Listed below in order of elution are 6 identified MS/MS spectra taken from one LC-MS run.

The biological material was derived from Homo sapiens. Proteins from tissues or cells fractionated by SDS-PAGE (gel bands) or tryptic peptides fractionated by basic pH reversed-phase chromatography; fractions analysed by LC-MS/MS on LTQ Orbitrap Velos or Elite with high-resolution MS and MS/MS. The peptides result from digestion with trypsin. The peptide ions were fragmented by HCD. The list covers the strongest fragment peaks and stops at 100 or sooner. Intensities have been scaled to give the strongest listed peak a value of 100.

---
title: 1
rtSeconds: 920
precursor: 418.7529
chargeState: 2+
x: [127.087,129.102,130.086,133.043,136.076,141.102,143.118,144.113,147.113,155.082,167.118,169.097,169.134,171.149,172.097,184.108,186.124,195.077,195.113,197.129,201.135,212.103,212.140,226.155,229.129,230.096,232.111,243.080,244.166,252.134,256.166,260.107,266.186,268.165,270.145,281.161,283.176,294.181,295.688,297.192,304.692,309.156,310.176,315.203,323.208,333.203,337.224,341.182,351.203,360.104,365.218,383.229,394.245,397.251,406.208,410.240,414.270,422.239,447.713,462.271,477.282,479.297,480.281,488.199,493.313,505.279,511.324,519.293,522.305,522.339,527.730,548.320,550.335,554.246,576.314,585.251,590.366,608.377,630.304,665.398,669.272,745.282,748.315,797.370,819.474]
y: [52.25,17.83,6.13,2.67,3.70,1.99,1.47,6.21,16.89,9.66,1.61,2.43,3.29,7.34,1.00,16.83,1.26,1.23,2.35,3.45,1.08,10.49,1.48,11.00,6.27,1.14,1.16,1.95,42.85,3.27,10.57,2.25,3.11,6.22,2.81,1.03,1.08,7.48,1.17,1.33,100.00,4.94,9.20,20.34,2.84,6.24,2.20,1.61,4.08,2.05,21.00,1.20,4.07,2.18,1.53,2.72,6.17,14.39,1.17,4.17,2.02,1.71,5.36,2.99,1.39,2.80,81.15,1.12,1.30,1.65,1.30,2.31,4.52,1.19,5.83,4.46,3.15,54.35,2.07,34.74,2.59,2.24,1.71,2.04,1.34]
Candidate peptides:
  [+43.0058]-KGPPVAPK (confidence 99%)
PTMs: carbamylation on the N-terminus | Cleavages seen: 7 of 7
What each peak is:
internal GP-CO: 127.087
y1-H2O: 129.102
y1-NH3: 130.086
internal AP-CO: 141.102
a1: 144.113
y1: 147.113
internal GP: 155.082
internal PP-CO: 167.118
internal AP: 169.097
internal PV-CO: 169.134
internal PP: 195.113
internal PV: 197.129
a2: 201.135
b2-NH3: 212.103
y2-H2O: 226.155
b2: 229.129
y2: 244.166
internal GPP: 252.134
y5^2: 256.166
internal PVA: 268.165
internal PPV: 294.181
y3-H2O: 297.192
y6^2: 304.692
b3-NH3: 309.156
y3: 315.203
y7^2: 333.203
internal GPPV: 351.203
internal PPVA: 365.218
b4-NH3: 406.208
prec-NH3^2: 410.240
y4: 414.270
internal PPVAP: 462.271
b5-NH3: 505.279
y5: 511.324
b5: 522.305
b6-NH3: 576.314
y6: 608.377
y7: 665.398

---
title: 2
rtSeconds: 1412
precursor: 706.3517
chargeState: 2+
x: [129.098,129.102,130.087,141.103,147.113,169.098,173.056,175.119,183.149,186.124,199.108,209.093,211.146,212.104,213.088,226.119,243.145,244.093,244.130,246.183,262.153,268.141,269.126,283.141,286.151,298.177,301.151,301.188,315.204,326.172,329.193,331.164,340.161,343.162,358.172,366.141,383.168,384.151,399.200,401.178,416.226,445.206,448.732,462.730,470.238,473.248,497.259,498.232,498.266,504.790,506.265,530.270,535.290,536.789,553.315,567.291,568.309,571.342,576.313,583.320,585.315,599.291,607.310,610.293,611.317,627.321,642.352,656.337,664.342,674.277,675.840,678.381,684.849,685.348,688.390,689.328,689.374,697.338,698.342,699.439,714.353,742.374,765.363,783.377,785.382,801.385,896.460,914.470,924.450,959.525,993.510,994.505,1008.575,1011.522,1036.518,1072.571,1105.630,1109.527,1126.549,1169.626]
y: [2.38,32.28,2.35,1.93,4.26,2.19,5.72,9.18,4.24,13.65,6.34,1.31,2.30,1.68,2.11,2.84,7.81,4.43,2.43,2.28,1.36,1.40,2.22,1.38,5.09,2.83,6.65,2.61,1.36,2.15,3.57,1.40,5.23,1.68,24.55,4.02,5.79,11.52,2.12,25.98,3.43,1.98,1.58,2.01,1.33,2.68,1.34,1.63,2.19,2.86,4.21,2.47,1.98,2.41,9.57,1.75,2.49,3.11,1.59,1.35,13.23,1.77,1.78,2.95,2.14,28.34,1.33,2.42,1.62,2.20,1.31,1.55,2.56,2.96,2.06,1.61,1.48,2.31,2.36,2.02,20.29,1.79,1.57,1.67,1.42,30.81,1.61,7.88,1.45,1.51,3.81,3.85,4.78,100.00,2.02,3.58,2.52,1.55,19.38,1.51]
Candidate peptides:
  [+43.0058]-GGKDPLSSPGGPGSR (confidence 99%)
PTMs: carbamylation on the N-terminus | Cleavages seen: 12 of 14
What each peak is:
y1: 175.119
internal PL-CO: 183.149
internal GK: 186.124
internal PL: 211.146
internal PGG: 212.104
internal DP: 213.088
internal KD: 244.130
y2: 262.153
b3-H2O: 268.141
b3-NH3: 269.126
b3: 286.151
internal PLS: 298.177
internal GKD: 301.151
internal DPL: 326.172
b4-H2O: 383.168
b4-NH3: 384.151
y4-NH3: 399.200
b4: 401.178
y4: 416.226
y10-H2O^2: 448.732
a5: 470.238
y5: 473.248
y11-H2O^2: 497.259
b5: 498.232
y11^2: 506.265
y6: 530.270
a6: 583.320
y7-NH3: 610.293
b6: 611.317
y7: 627.321
y14^2: 656.337
b7: 698.342
y8: 714.353
y9-H2O: 783.377
b8: 785.382
y9: 801.385
y10-H2O: 896.460
y10: 914.470
y11-H2O: 993.510
y11-NH3: 994.505
y11: 1011.522
y12-NH3: 1109.527
y12: 1126.549

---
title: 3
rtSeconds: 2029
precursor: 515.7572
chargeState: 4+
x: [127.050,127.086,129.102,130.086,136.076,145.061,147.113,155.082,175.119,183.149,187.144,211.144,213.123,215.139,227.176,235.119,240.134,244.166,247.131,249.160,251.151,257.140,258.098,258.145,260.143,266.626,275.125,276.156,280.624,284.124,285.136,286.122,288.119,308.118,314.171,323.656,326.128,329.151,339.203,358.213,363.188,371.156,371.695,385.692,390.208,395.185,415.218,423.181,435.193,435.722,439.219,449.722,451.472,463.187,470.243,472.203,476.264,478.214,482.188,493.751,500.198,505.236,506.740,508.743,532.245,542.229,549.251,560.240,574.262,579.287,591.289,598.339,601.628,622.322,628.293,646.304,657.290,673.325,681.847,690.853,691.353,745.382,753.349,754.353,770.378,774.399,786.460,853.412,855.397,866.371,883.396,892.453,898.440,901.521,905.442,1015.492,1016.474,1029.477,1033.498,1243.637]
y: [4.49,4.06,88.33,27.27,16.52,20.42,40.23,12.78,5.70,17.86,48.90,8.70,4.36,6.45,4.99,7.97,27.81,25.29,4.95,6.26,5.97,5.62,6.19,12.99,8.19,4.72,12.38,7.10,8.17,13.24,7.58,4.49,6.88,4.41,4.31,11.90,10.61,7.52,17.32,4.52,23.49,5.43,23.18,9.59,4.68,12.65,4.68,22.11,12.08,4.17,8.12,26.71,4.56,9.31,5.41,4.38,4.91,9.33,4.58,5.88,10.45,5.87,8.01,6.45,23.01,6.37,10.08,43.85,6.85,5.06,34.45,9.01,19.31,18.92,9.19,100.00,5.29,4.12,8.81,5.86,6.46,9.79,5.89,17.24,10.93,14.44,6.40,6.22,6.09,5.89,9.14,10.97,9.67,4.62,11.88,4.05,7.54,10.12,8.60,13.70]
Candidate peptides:
  [+43.0058]-TLPGMHHPIQMKPADSEK (confidence 99%)
PTMs: carbamylation on the N-terminus | Cleavages seen: 14 of 17
What each peak is:
y1-H2O: 129.102
y1-NH3: 130.086
b1: 145.061
y1: 147.113
b2-H2O: 240.134
b2: 258.145
y2: 276.156
internal PAD: 284.124
internal PGM: 286.122
y6^2: 323.656
internal GMH: 326.128
internal PIQ: 339.203
y3: 363.188
internal PADS: 371.156
y11^3: 415.218
internal PGMH: 423.181
y16^4: 451.472
internal GMHH: 463.187
internal PIQM: 470.243
internal HPIQ: 476.264
y4: 478.214
internal PADSE: 500.198
y9-NH3^2: 508.743
y5: 549.251
internal PGMHH: 560.240
internal PIQMK: 598.339
y16^3: 601.628
y11^2: 622.322
y6-H2O: 628.293
y6: 646.304
internal PGMHHP: 657.290
y12-H2O^2: 681.847
y12^2: 690.853
y12^2 M+1: 691.353
y7: 774.399
y15^2: 853.412
y8: 905.442
y9-H2O: 1015.492
y9-NH3: 1016.474
y9: 1033.498
y11: 1243.637

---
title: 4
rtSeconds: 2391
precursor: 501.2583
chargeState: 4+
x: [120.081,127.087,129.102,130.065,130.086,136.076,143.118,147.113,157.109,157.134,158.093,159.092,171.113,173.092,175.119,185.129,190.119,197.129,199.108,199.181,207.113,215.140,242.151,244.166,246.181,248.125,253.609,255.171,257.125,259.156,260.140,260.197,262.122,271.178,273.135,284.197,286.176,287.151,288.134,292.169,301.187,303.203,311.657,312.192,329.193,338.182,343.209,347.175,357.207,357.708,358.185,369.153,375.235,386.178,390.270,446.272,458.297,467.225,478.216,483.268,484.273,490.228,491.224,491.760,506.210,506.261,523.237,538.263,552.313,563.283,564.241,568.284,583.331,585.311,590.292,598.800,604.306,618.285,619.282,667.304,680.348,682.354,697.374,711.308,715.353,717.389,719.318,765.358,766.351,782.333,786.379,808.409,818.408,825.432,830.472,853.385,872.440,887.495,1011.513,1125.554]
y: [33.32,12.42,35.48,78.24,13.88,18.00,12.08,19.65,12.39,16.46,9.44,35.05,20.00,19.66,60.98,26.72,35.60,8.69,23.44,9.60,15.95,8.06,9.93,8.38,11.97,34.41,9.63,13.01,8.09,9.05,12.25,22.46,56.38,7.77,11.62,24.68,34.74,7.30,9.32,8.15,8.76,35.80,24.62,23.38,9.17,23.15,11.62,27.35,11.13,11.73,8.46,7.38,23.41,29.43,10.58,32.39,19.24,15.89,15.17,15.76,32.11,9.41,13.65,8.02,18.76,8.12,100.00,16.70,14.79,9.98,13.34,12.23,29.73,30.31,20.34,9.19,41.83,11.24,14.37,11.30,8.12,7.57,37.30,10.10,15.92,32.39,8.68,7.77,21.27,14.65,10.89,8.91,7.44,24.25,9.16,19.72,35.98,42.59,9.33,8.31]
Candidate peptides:
  [+43.0058]-RGEHVALANWQNHASLR (confidence 99%)
PTMs: carbamylation on the N-terminus | Cleavages seen: 13 of 16
What each peak is:
y1-H2O: 157.109
y1-NH3: 158.093
Imm-W: 159.092
y1: 175.119
b4-NH3^2: 253.609
b4^2: 262.122
y2-NH3: 271.178
internal VAL: 284.197
y5^2: 292.169
b5^2: 311.657
b6^2: 347.175
a3: 358.185
b3-NH3: 369.153
y3: 375.235
b3: 386.178
y4: 446.272
b4-NH3: 506.210
y8^2: 506.261
b4: 523.237
y9^2: 563.283
y5: 583.331
y10-NH3^2: 590.292
y10^2: 598.800
y6-NH3: 680.348
y12-NH3^2: 682.354
y6: 697.374
y7-NH3: 808.409
y7: 825.432
y8: 1011.513
y9: 1125.554

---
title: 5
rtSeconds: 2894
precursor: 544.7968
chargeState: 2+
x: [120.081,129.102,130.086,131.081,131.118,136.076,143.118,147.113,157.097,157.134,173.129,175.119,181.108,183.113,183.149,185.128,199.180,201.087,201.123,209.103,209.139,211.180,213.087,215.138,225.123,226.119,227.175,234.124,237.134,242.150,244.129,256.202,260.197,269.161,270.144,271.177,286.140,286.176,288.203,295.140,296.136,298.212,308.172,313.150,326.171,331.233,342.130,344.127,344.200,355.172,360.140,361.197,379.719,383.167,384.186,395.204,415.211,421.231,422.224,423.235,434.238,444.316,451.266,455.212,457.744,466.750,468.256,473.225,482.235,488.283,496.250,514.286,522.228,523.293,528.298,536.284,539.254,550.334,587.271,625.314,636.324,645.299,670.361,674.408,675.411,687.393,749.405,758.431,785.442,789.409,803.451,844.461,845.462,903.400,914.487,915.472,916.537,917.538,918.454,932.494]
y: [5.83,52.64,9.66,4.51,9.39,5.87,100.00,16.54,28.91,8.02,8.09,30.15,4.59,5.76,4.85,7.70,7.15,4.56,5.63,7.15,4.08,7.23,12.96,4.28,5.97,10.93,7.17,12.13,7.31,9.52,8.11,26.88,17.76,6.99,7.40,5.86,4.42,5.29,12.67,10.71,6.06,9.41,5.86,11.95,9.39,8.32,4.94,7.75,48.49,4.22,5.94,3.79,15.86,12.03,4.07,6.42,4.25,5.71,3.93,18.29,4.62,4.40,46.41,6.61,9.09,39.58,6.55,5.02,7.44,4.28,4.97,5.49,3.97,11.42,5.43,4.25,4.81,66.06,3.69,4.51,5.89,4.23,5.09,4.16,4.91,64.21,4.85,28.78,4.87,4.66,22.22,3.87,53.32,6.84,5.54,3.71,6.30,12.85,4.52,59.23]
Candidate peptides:
  [+43.0058]-LSSAHVYLR (confidence 99%)
PTMs: carbamylation on the N-terminus | Cleavages seen: 8 of 8
What each peak is:
a1: 129.102
Imm-Y: 136.076
b1: 157.097
y1: 175.119
internal AH-CO: 181.108
internal AH: 209.103
internal HV-CO: 209.139
b2-H2O: 226.119
internal HV: 237.134
b2: 244.129
y2-NH3: 271.177
y2: 288.203
internal SAH: 296.136
internal AHV: 308.172
b3-H2O: 313.150
y5^2: 344.200
y6^2: 379.719
internal SSAH: 383.167
b4-H2O: 384.186
internal SAHV: 395.204
y7^2: 423.235
y3-NH3: 434.238
y3: 451.266
b8^2: 457.744
y8^2: 466.750
prec-NH3^2: 536.284
b5: 539.254
y4: 550.334
y5-NH3: 670.361
y5: 687.393
y6: 758.431
y7: 845.462
y8-NH3: 915.472
y8: 932.494

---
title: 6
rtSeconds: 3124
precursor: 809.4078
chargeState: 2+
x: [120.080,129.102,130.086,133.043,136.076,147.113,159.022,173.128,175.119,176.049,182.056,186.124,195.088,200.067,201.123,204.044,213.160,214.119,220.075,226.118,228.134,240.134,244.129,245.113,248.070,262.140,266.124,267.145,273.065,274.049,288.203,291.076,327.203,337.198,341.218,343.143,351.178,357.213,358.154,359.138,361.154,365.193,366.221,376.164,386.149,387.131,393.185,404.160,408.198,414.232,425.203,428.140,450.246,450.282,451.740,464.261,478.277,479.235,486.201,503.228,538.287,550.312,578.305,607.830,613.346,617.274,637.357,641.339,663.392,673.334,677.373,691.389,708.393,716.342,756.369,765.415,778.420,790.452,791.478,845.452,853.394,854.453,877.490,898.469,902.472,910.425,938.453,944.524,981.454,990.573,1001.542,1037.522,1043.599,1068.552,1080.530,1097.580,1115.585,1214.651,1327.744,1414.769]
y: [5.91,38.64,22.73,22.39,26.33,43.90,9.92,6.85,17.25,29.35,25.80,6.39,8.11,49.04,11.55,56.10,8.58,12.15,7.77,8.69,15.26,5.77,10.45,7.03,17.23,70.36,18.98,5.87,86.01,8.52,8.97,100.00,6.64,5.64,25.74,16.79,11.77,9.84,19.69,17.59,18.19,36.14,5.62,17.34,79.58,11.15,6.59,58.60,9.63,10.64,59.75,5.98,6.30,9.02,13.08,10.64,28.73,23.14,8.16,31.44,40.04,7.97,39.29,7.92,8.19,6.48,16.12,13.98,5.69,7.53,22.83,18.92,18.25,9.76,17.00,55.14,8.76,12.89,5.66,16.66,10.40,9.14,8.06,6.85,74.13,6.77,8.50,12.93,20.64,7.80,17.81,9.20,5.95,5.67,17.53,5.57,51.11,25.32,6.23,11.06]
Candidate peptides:
  [+43.0058]-C[+57.0215]SLVNVHGAVLYDK (confidence 99%)
PTMs: carbamylation on the N-terminus and carbamidomethylation on C1 | Cleavages seen: 13 of 13
What each peak is:
y1-H2O: 129.102
y1-NH3: 130.086
Imm-C(cam): 133.043
Imm-Y: 136.076
y1: 147.113
internal SL-CO: 173.128
a1: 176.049
internal VN-CO: 186.124
internal HG: 195.088
internal SL: 201.123
b1: 204.044
internal LV: 213.160
internal VN: 214.119
internal GAV: 228.134
y2-H2O: 244.129
y2-NH3: 245.113
y2: 262.140
internal HGA: 266.124
b2-H2O: 273.065
b2: 291.076
internal LVN: 327.203
internal GAVL: 341.218
internal NVH: 351.178
internal VHGA: 365.193
a3: 376.164
b3-H2O: 386.149
b3: 404.160
internal NVHG: 408.198
internal SLVN: 414.232
y3: 425.203
internal VNVH: 450.246
y8^2: 451.740
b4: 503.228
y4: 538.287
y11^2: 607.830
b5: 617.274
y5: 637.357
y6: 708.393
b6: 716.342
y7: 765.415
b7: 853.394
y8: 902.472
b8: 910.425
b9: 981.454
y9: 1001.542
b10: 1080.530
y10-H2O: 1097.580
y10: 1115.585
y11: 1214.651
y12: 1327.744
y13: 1414.769